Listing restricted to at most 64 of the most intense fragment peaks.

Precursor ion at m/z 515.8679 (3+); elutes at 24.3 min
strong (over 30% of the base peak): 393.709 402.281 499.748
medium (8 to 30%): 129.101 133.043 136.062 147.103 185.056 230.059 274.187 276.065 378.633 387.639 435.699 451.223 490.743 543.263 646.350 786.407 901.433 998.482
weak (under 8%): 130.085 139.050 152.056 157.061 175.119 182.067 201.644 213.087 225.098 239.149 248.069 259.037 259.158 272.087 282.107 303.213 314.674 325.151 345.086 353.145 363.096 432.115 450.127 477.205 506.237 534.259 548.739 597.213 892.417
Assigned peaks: y_2 +RK at 303.21 | y_3 +V at 402.28 | y_3++ at 201.64 | y_4++ +D at 259.16 | y_5 +E at 646.35 | y_9++ at 548.74 | b_2 +C[Carbamidomethyl]D at 276.07 | b_3 +S at 363.10 | b_4 +S at 450.13 | y_1-H2O at 129.10 | y_1-NH3 at 130.09 | y_5-H2O++ at 314.67 | y_7-H3PO4 at 786.41 | y_7-H3PO4++ at 393.71 | y_8-H3PO4 at 901.43 | y_8-H3PO4++ at 451.22 | y_9-H3PO4 at 998.48 | y_9-H3PO4++ at 499.75 | y_10-H3PO4++ at 543.26 | b_3-H2O at 345.09 | b_4-H2O at 432.12 | a_1 at 133.04 | a_2 at 248.07 | PD internal at 213.09
Suggested sequence: C[Carbamidomethyl]DSSPDS[Phospho]AEDVRK 99%
Mods: carbamidomethylation on C1 and phosphorylation on S7
Elemental formula: C56H93N18O29PS
Precursor error: +0.3 ppm
Share of listed intensity explained: 65%
Bonds covered: 7 of 12
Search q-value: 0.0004
Neutral mass: 1544.582 Da

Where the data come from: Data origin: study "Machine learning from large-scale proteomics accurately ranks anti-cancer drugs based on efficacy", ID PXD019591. This sample is of Homo sapiens origin. Recorded for this sample: material: cancer cell line. Proteins were proteolysed with trypsin. The mass spectrometer was Q Exactive Plus.